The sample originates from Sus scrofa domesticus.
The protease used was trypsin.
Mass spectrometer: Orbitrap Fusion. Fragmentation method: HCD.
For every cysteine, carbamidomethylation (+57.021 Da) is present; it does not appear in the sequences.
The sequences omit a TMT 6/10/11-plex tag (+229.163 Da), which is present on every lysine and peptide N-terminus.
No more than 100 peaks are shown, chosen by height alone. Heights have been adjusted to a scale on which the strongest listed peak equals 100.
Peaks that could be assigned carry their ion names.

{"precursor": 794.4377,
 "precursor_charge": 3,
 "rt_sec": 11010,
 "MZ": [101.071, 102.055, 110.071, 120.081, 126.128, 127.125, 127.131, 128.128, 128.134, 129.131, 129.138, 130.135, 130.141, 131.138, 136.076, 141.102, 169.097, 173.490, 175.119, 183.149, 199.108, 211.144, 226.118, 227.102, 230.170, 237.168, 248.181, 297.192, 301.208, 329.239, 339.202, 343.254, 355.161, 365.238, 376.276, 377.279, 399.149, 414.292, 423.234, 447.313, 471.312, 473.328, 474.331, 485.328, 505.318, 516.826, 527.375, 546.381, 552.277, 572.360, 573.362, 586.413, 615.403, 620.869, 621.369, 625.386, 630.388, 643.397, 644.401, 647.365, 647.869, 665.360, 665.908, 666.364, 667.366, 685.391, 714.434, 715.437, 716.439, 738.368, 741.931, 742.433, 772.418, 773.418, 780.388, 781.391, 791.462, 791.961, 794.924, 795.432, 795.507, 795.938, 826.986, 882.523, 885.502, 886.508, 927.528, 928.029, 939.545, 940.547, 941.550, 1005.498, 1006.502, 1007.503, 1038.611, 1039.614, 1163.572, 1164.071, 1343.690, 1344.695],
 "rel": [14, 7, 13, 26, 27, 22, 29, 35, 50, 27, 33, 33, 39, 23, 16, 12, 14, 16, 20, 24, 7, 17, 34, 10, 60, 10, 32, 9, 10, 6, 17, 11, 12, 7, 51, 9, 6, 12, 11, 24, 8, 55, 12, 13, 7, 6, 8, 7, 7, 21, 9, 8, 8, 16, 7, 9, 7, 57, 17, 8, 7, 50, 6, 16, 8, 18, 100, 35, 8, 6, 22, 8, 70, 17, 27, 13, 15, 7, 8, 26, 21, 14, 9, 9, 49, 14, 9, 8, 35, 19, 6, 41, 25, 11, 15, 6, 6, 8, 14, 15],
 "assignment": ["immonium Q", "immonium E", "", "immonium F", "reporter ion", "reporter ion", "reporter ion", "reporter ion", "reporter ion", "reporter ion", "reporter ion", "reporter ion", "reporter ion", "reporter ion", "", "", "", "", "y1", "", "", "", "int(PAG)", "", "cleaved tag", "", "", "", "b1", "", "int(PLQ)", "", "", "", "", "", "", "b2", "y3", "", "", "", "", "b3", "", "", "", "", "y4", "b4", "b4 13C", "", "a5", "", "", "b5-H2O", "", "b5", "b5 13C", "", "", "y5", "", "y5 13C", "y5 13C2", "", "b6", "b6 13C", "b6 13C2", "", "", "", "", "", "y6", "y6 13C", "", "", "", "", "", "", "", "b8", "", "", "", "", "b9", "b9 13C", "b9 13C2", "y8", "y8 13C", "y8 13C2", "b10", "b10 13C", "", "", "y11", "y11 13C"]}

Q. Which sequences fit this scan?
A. ALASAAPAGVPLQPQDLEFTR
Match confidence: 0.99
Other contenders: none close

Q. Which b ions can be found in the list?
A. b1, b2, b3, b4, b5, b6, b8, b9 and b10.

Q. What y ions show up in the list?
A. y1, y3, y4, y5, y6, y8 and y11.